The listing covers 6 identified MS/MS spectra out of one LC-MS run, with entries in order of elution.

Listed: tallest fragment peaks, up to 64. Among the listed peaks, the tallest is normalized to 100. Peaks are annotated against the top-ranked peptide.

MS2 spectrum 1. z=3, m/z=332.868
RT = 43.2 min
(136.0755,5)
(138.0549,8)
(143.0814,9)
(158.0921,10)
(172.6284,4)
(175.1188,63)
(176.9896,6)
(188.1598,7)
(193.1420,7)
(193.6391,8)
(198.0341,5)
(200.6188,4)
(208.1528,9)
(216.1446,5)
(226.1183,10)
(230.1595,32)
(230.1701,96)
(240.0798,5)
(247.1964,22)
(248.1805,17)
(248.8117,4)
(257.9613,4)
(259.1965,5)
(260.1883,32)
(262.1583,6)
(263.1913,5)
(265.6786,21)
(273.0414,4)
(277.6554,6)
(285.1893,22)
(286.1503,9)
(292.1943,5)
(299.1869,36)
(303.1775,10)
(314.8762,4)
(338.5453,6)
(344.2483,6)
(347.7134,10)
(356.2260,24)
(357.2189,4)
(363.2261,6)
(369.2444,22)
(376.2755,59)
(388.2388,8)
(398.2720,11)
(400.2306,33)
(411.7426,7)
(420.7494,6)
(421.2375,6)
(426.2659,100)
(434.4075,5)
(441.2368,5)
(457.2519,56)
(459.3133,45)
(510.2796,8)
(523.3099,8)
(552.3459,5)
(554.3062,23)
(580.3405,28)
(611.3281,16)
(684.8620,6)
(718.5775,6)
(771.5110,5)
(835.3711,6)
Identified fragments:
158.0921,y1-NH3
175.1188,y1
193.6391,b1(2+)
200.6188,y3(2+)
226.1183,PQ internal
230.1701,whole tag
277.6554,y5(2+)
286.1503,y2-NH3
299.1869,b4(2+)
303.1775,y2
347.7134,b5(2+)
400.2306,y3
411.7426,b6(2+)
426.2659,b2-NH3
457.2519,y4
554.3062,y5
580.3405,b4-NH3
611.3281,y6
Candidates, best first:
#1 [TMT6plex]-RGPGPQR | confident

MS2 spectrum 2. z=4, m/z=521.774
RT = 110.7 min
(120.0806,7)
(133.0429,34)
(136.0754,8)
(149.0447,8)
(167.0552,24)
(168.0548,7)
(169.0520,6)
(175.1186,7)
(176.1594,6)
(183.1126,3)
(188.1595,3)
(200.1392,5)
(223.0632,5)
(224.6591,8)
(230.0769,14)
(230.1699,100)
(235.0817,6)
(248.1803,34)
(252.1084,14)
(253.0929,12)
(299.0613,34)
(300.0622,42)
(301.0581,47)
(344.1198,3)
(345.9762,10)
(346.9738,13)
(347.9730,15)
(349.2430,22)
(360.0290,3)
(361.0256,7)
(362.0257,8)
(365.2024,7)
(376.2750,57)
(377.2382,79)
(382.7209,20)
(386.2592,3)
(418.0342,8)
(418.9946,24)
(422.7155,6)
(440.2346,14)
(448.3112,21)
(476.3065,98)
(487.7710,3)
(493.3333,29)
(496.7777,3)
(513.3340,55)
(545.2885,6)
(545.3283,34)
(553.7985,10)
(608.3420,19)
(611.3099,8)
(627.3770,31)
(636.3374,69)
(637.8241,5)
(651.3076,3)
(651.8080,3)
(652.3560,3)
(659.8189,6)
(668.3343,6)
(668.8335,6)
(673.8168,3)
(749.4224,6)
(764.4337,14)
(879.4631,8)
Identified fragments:
120.0806,Imm-F
133.0429,Imm-C(cam)
230.0769,ND internal
230.1699,whole tag
252.1084,HN internal
253.0929,DH internal
344.1198,NDN internal
349.2430,a1
376.2750,y1
377.2382,b1
382.7209,y4(2+)
440.2346,y5(2+)
448.3112,a2
476.3065,b2
487.7710,y6-H2O(2+)
496.7777,y6(2+)
513.3340,y2
545.2885,y7-NH3(2+)
553.7985,y7(2+)
608.3420,a3
611.3099,y8(2+)
627.3770,y3
636.3374,b3
659.8189,y9-NH3(2+)
668.3343,y9(2+)
668.8335,y9(2+) isotope
749.4224,b4
764.4337,y4
879.4631,y5
Candidates, best first:
#1 [TMT6plex]-FVC[Carbamidomethyl]LNDNIDHNHK[TMT6plex] | confident

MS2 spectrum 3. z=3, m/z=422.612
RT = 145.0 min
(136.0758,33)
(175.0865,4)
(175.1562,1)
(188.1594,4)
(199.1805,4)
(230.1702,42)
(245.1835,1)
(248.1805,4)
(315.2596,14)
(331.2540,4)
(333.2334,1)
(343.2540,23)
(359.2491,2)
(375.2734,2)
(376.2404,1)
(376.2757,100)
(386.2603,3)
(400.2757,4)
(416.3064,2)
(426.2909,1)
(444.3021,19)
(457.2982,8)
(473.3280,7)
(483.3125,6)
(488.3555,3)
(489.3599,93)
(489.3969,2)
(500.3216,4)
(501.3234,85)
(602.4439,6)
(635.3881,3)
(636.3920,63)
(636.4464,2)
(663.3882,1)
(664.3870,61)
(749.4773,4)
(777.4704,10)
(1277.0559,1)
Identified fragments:
136.0758,Imm-Y
230.1702,whole tag
245.1835,y2(2+)
315.2596,a1
343.2540,b1
359.2491,y1-NH3
376.2757,y1
416.3064,a2
426.2909,b2-H2O
444.3021,b2
473.3280,a3
483.3125,b3-H2O
489.3599,y2
501.3234,b3
602.4439,y3
636.3920,a4
664.3870,b4
749.4773,a5
777.4704,b5
Candidates, best first:
#1 [TMT6plex]-ITGYIIK[TMT6plex] | confident

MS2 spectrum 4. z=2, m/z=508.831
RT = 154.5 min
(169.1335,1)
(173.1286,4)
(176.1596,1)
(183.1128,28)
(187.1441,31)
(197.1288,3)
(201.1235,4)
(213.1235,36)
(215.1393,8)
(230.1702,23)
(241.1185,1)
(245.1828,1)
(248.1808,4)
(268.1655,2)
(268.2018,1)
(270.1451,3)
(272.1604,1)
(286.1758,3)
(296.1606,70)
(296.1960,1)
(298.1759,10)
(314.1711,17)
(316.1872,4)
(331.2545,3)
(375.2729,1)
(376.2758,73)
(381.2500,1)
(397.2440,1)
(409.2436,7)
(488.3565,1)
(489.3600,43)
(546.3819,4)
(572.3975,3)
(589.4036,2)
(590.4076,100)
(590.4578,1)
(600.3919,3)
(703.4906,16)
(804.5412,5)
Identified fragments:
173.1286,VT-CO internal
183.1128,VT-H2O internal
187.1441,TI-CO internal
197.1288,TI-H2O internal
201.1235,VT internal
213.1235,b2
215.1393,TI internal
230.1702,whole tag
286.1758,a3
296.1606,b3-H2O
298.1759,TIT-H2O internal
314.1711,b3
316.1872,TIT internal
376.2758,y1
409.2436,b4-H2O
489.3600,y2
572.3975,y3-H2O
590.4076,y3
703.4906,y4
804.5412,y5
Candidates, best first:
#1 [Acetyl]-AVTITLK[TMT6plex] | confident

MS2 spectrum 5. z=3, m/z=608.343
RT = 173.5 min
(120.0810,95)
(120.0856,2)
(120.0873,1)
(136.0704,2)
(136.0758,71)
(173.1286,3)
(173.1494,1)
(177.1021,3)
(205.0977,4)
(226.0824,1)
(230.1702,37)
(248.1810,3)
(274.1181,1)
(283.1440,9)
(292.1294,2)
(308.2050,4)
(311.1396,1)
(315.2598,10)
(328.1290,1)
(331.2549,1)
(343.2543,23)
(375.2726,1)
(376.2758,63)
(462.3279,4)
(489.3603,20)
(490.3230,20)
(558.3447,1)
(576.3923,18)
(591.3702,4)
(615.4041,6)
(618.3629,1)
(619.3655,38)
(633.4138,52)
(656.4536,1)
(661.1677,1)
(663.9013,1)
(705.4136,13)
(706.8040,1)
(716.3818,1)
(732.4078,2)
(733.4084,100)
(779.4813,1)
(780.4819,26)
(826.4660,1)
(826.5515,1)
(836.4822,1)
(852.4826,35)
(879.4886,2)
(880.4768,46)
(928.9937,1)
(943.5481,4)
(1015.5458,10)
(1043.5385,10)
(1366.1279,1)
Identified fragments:
120.0810,Imm-F
136.0758,Imm-Y
177.1021,FG-CO internal
205.0977,FG internal
230.1702,whole tag
274.1181,FGS-H2O internal
283.1440,FY-CO internal
292.1294,FGS internal
308.2050,y4-H2O(2+)
311.1396,FY internal
315.2598,a1
343.2543,b1
376.2758,y1
462.3279,a2
489.3603,y2
490.3230,b2
576.3923,y3
591.3702,a3
615.4041,y4-H2O
619.3655,b3
633.4138,y4
705.4136,a4
716.3818,b4-NH3
733.4084,b4
780.4819,y5
852.4826,a5
880.4768,b5
943.5481,y6
1015.5458,a6
1043.5385,b6
Candidates, best first:
#1 [TMT6plex]-LFENFYFGSLK[TMT6plex] | confident

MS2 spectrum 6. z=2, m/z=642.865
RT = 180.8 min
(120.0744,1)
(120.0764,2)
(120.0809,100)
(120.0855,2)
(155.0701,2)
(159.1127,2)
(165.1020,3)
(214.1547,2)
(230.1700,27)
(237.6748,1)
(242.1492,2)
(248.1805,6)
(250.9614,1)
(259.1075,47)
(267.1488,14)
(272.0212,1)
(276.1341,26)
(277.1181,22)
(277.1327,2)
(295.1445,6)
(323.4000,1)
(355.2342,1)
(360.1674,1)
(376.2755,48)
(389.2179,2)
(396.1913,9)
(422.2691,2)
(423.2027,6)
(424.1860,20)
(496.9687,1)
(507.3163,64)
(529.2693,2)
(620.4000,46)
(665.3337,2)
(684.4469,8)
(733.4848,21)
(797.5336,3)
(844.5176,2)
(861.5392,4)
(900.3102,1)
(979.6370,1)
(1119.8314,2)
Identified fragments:
120.0809,Imm-F
214.1547,QL-CO internal
230.1700,whole tag
242.1492,QL internal
259.1075,b2-H2O
267.1488,FF-CO internal
276.1341,FQ internal
277.1181,b2
295.1445,FF internal
355.2342,QLL internal
376.2755,y1
389.2179,FQL internal
396.1913,a3
423.2027,FFQ internal
424.1860,b3
507.3163,y2
620.4000,y3
665.3337,b5
733.4848,y4
844.5176,y5-NH3
861.5392,y5
Candidates, best first:
#1 [Acetyl]-SFFQLLMK[TMT6plex] | confident

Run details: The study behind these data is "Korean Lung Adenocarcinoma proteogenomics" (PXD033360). The sample comes from Homo sapiens. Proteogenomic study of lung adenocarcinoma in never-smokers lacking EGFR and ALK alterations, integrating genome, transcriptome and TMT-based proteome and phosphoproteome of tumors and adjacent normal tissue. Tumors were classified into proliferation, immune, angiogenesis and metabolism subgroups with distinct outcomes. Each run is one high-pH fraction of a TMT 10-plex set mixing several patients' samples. Conditions of this sample: material: lung tissue; clinical group: never-smoker lung adenocarcinoma without EGFR or ALK alteration; extract: tryptic peptides, high-pH reversed-phase fraction, global proteome; fraction: 3. Protein digestion was performed with trypsin. The fragmentation method was HCD, and the measurements were made on Q Exactive.